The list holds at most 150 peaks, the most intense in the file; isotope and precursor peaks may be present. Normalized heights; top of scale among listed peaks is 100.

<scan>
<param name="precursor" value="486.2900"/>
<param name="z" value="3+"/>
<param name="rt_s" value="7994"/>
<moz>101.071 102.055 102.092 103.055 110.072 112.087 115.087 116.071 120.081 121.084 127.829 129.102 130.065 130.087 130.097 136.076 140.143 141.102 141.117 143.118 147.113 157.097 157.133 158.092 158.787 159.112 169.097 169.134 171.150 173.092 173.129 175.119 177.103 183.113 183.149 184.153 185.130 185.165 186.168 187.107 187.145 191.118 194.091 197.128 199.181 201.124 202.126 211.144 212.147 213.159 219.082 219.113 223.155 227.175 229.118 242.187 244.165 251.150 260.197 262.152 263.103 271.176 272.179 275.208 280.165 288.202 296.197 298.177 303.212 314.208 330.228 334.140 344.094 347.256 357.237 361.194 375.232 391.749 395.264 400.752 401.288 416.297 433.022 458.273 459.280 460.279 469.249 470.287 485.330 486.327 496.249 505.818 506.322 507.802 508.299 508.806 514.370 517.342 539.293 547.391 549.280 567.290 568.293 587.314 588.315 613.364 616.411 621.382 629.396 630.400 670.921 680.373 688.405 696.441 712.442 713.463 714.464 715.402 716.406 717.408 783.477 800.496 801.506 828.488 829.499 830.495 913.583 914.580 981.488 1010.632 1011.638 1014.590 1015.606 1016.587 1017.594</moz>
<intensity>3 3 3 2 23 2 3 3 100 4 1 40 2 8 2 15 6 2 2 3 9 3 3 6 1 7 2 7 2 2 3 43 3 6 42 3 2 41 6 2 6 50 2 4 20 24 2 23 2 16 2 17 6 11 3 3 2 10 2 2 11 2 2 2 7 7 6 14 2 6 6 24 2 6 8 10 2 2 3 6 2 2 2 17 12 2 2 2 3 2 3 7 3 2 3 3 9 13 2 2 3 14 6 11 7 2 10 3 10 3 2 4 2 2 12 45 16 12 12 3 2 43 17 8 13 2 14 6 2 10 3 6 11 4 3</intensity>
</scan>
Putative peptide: AFDLPLSPVTIKR
Estimated confidence: 0.99
PTMs: none | Precursor error: +2.2 ppm | Intensity explained: 42% | Cleavages seen: 11 of 12 | Protein match: Cadherin-2 (CDH2, P19022) | Position in protein: 638-650 | Precursor neutral mass: 1455.848 Da | Order not fixed by the main ion series: A1-F2
Fragment assignments: 112.087 -> R-NH3 immonium, 120.081 -> F immonium, 121.084 -> F immonium M+1, 158.092 -> y1-NH3, 175.119 -> y1, 191.118 -> a2, 219.113 -> b2, 280.165 -> int(PLS-H2O), 296.197 -> int(VTI-H2O), 298.177 -> int(PLS), 303.212 -> y2, 314.208 -> int(VTI), 334.140 -> b3, 357.237 -> y6²⁺, 391.749 -> y7-H2O²⁺, 400.752 -> y7²⁺, 416.297 -> y3, 505.818 -> y9²⁺, 506.322 -> y9²⁺ M+1, 517.342 -> y4, 616.411 -> y5, 696.441 -> y6-NH3, 713.463 -> y6, 714.464 -> y6 M+1, 783.477 -> y7-NH3, 800.496 -> y7, 801.506 -> y7 M+1, 913.583 -> y8, 914.580 -> y8 M+1, 1010.632 -> y9, 1011.638 -> y9 M+1

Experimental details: Taxonomy: Homo sapiens. Cells stimulated with interleukin 1-beta, fractionated into cytoplasmic protein fraction, digested for bottom-up proteomics; data-dependent acquisition on a Q Exactive orbitrap, MaxQuant label-free quantification. The sample: material: primary fibroblasts; treatment: interleukin 1-beta; extract: cytoplasmic fraction; method: Q Exactive, data-dependent, label-free. Fragmentation used: HCD.